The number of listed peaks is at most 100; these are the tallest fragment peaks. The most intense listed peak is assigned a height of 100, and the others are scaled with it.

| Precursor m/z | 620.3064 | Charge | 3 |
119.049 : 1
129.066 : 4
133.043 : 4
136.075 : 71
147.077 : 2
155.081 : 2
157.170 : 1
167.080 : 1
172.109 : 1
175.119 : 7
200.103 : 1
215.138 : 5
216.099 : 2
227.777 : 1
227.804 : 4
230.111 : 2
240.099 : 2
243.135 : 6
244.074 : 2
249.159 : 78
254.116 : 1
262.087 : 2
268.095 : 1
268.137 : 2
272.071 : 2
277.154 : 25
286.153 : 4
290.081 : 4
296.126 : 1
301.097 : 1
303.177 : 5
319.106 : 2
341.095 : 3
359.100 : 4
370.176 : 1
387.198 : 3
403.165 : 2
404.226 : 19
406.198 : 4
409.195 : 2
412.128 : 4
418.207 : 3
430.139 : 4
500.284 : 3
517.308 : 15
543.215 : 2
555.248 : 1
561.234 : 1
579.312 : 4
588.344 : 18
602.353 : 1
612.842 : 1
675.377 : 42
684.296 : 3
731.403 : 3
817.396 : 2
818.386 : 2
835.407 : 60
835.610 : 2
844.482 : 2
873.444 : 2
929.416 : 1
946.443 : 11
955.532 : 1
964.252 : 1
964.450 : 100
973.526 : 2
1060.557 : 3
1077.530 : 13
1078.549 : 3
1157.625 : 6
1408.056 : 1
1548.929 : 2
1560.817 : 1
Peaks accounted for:
a2: 172.109
b2: 200.103
b3-NH3: 254.116
b6-H2O: 555.248
y10++: 579.312
y5: 602.353
b7-H2O: 684.296
y6: 731.403
y7: 844.482
y8-H2O: 955.532
y8: 973.526
y9: 1060.557
y10: 1157.625
Candidate sequences:
1. QAASSQEPSELEELRGK (confidence 0.90)
Mods: none | Formula: C76H127N23O31 | Calculated mass: 1857.9068 Da | Precursor mass error: -5.1 ppm | Intensity explained: 5% | Bonds covered: 7 of 16 | Protein match: Nuclear mitotic apparatus protein 1 (Numa1, E9Q7G0) | Residues: 266-282 | Organism: Mus musculus | Stretches of unproven order: Q1-A2, A3-E7, E13-K17
Likely interfering peptide: YLEC[Carbamidomethyl]SALTQR/2 at m/z 620.80, with y1 175.119, b2 277.154, y2 303.177, y3 404.226, b3 406.198, y4 517.308, y5 588.344, y6 675.377, y7 835.407, y8 964.450, y9 1077.530

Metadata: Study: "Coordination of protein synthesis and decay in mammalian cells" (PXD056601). The sample originates from Mus musculus. The protein sample was treated with trypsin for digestion. For these measurements the instrument was Orbitrap Exploris 480 and fragmentation was done by HCD.